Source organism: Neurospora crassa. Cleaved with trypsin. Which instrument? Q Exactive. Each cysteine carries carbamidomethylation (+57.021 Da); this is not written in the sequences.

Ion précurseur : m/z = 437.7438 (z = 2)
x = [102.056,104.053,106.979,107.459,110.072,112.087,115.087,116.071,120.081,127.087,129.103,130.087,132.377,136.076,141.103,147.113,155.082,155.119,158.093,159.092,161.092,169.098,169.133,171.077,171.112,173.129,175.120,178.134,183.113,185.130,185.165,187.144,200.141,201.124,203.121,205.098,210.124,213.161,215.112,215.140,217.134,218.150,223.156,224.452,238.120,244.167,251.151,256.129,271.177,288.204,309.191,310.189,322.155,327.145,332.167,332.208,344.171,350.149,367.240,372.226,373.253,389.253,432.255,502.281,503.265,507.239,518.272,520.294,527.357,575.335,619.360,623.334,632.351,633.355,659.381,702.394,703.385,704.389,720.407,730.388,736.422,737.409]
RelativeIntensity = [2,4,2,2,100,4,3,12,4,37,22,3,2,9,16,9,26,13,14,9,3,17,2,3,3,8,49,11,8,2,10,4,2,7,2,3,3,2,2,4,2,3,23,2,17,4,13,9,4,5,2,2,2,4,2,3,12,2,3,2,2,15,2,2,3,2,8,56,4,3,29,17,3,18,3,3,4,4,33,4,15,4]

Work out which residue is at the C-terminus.
R = arginine.

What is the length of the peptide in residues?
Length: 8 residues.

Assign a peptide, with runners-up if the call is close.
* GPTVMTLR 99%

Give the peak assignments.
104.053 = M immonium | 112.087 = R-NH3 immonium | 127.087 = a2 | 155.082 = b2 | 158.093 = y1-NH3 | 175.120 = y1 | 238.120 = b3-H2O | 256.129 = b3 | 271.177 = y2-NH3 | 288.204 = y2 | 310.189 = y5²⁺ | 332.167 = internal TVM | 372.226 = y3-NH3 | 389.253 = y3 | 502.281 = y4-H2O | 503.265 = y4-NH3 | 520.294 = y4 | 619.360 = y5 | 702.394 = y6-H2O | 703.385 = y6-NH3 | 720.407 = y6

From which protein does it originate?
ethanolamine-phosphate cytidylyltransferase (NCU04289, Q1K782), residues 64 to 71.